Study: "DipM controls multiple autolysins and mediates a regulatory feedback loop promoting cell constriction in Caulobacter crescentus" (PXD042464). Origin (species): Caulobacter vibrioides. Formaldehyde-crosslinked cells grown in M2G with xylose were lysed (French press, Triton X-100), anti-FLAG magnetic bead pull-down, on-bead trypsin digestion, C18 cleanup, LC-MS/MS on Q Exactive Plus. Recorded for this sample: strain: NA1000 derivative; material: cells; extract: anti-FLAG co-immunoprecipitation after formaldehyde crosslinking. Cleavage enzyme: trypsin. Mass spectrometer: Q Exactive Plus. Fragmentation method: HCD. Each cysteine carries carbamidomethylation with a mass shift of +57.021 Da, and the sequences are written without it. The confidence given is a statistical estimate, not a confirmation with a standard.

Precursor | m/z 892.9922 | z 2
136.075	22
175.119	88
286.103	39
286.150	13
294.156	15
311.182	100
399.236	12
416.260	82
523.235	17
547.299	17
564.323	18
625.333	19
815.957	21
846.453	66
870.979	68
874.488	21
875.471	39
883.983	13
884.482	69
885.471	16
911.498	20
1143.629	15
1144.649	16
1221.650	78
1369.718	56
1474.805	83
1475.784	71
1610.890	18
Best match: GPRPGVPAAAPATPEIQR, probability 0.90
Mods: none
Mass error: +0.3 ppm
Matched intensity: 68%
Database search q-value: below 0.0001
From protein: Translation initiation factor IF-2 (infB, Q9AC25)
Position in protein: 316-333
Precursor neutral mass: 1783.970 Da
Order not fixed by the main ion series: G1-P2, P4-V6, P7-A10, P11-T13, P14-E15, I16-Q17
Peaks accounted for: 175.119 [y1] | 416.260 [y3] | 911.498 [y8] | 1221.650 [y12] | 1474.805 [y15] | 815.957 [y16++] | 311.182 [b3] | 564.323 [b6] | 874.488 [b10] | 1143.629 [b13] | 1369.718 [b15] | 1610.890 [b17] | 286.150 [y2-NH3] | 399.236 [y3-NH3] | 625.333 [y5-NH3] | 294.156 [b3-NH3] | 547.299 [b6-NH3] | 883.983 [precursor-H2O++] | 884.482 [precursor-NH3++]